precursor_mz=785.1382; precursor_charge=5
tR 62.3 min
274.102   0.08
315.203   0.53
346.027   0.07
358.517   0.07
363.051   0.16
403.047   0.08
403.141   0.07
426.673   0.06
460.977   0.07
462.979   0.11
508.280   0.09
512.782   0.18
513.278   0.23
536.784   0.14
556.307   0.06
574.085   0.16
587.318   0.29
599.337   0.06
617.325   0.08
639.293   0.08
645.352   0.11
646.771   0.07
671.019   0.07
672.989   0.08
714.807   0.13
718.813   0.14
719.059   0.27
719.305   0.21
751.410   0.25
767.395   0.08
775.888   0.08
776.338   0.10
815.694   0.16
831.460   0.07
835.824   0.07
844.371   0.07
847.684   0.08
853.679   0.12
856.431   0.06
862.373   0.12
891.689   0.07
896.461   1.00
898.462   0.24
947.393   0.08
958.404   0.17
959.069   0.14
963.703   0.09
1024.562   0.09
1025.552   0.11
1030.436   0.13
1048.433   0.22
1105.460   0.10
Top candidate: DASEASKEETPSEN(deam)GM(ox)NNGDHEVASEDGPSSVSKDPAK selected as M+2 (30%) / DASEASKEETPSENGM(ox)NN(deam)GDHEVASEDGPSSVSKDPAK selected as M+2 (25%) / DASEASKEETPSENGM(ox)N(deam)NGDHEVASEDGPSSVSKDPAK selected as M+2 (5%)
Ions assigned for the first candidate:
b3	274.102
y3	315.203
b4	403.141
y10^2	508.280
y11^2	536.784
y6	645.352
y8	831.460
b9	947.393
b10-18	1030.436
b10	1048.433

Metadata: The proteins had been digested by trypsin. Spectra were acquired on Q Exactive.